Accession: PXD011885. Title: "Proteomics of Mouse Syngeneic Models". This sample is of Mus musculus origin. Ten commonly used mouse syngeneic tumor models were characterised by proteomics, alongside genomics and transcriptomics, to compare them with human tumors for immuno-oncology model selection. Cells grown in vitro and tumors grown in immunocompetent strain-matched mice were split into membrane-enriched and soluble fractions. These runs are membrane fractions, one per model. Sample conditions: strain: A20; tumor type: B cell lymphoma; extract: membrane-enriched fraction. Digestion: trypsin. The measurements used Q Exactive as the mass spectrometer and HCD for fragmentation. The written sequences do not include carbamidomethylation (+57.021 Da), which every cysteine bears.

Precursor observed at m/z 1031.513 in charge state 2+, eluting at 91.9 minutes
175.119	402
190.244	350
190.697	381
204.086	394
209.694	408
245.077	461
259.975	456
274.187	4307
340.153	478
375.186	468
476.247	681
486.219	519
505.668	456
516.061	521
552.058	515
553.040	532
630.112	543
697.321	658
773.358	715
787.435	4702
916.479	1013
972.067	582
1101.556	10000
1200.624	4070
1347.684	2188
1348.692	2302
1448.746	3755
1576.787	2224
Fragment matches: 175.119 -> y1, 274.187 -> y2, 476.247 -> y4, 787.435 -> y7, 916.479 -> y8, 1101.556 -> y10, 1200.624 -> y11, 1347.684 -> y12, 1448.746 -> y13, 1576.787 -> y15, 245.077 -> b2, 486.219 -> b4, 340.153 -> b3-H2O, 697.321 -> b7-H2O, 1348.692 -> y12 13C
Likeliest peptide: EDLQGATFVGQEPLTSDVR
Match probability: 99%
Next best: none close
Molecular formula: C88H140N24O33; Intensity explained: 86%; Cleavages seen: 11 of 18